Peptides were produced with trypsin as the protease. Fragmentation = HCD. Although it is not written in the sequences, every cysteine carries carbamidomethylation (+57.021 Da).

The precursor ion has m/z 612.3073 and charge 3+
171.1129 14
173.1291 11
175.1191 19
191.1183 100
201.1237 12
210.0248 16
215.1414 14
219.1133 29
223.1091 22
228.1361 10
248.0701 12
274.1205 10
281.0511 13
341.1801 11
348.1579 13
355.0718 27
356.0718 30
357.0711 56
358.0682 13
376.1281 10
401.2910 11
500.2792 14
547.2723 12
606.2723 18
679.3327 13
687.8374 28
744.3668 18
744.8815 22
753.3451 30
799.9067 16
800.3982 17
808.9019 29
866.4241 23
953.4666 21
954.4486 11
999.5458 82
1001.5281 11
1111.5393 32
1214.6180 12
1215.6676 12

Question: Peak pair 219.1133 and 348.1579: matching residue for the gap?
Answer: The step is 129.0446; glutamate (E) has residue mass 129.0426 and matches it.

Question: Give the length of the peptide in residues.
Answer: Residue count: 15.

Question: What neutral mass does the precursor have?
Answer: The expression (m/z − 1.00728) × 3 evaluates to 1833.900 Da.

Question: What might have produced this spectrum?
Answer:
- AFELCSQPEKEDIIR | confident, 99%

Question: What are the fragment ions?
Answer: 175.1191 -> y1; 191.1183 -> a2; 219.1133 -> b2; 248.0701 -> internal-CS; 274.1205 -> internal-LC; 348.1579 -> b3; 376.1281 -> internal-CSQ; 401.2910 -> y3; 500.2792 -> y8(2+); 679.3327 -> y11-NH3(2+); 687.8374 -> y11(2+); 799.9067 -> y13-H2O(2+); 800.3982 -> y13-NH3(2+); 808.9019 -> y13(2+); 999.5458 -> y8

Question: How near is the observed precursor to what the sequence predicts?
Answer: The computed m/z is 612.3050; the error is therefore +3.8 ppm.